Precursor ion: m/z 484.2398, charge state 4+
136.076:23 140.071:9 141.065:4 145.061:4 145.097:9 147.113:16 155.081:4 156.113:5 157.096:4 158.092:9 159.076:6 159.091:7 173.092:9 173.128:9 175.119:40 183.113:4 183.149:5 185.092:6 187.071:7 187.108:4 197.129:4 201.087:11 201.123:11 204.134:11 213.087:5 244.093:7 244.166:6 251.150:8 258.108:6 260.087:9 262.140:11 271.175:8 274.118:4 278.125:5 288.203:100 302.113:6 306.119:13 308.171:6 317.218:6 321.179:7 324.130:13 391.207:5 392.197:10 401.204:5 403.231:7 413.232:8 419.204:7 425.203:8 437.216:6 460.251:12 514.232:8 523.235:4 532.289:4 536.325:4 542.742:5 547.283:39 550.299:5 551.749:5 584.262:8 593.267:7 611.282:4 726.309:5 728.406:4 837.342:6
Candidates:
* EGHLLHNEDGTAISGDIR: very strong, 99%
Formula: C80H128N26O30; Precursor error: +0.6 ppm; Matched intensity: 65%; Cleavages seen: 12 of 17; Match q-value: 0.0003; Observed mass: 1932.930 Da; Residues the ladder does not order: E1-G2, H6-N7, E8-D9, T11-I13
Identified fragments: 145.061 [int. SG], 145.097 [int. TA-CO], 155.081 [int. TA-H2O], 158.092 [y1-NH3], 159.076 [a2], 173.092 [int. TA], 173.128 [int. IS-CO], 175.119 [y1], 183.113 [int. IS-H2O], 187.071 [b2], 201.123 [int. IS], 244.093 [int. NE], 251.150 [int. HL], 260.087 [int. SGD], 271.175 [y2-NH3], 288.203 [y2], 306.119 [b3-H2O], 308.171 [int. GHL], 324.130 [b3], 392.197 [b7-H2O²⁺], 401.204 [b7²⁺], 403.231 [y3], 419.204 [b4-H2O], 437.216 [b4], 460.251 [y4], 514.232 [b9-H2O²⁺], 523.235 [b9²⁺], 532.289 [b5-H2O], 542.742 [b10-H2O²⁺], 547.283 [y5], 550.299 [b5], 551.749 [b10²⁺], 593.267 [b11-H2O²⁺]

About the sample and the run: Proteins were cut into peptides with trypsin. The fragmentation method was HCD.